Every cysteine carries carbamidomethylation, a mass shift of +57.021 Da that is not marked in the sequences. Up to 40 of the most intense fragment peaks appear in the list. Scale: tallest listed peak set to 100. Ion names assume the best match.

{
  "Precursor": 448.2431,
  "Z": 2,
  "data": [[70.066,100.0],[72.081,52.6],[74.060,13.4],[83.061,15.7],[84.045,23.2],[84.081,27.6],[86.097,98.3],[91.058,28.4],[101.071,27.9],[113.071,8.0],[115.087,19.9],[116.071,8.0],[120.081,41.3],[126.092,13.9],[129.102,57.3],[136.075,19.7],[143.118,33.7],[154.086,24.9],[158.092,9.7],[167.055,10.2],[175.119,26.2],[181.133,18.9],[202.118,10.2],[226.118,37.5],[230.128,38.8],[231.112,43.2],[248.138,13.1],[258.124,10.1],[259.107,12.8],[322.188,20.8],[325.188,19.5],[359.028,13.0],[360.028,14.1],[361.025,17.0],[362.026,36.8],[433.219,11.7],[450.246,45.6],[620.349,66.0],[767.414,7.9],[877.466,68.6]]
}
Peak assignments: [(86.097, "Imm-L/I"), (620.349, "y5"), (450.246, "y3"), (120.081, "Imm-F"), (101.071, "a1"), (175.119, "y1"), (84.045, "Imm-Q-NH3"), (322.188, "y2"), (248.138, "a2"), (259.107, "b2-NH3"), (433.219, "y3-NH3"), (258.124, "b2-H2O"), (158.092, "y1-NH3"), (767.414, "y6")]
Top hit: QFGIQFR
Chance of being right: 99%
Also possible: none
Monoisotopic mass: 894.4712 Da | Cleavages seen: 5 of 6 | From protein: Reelin (RELN, P78509) | Protein's organism: Homo sapiens

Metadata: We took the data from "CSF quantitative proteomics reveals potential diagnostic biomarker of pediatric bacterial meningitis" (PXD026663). The sample material stems from Homo sapiens. The protease here was trypsin. Spectra were acquired on Q Exactive. Note that fragments of known charge are reported as if singly charged.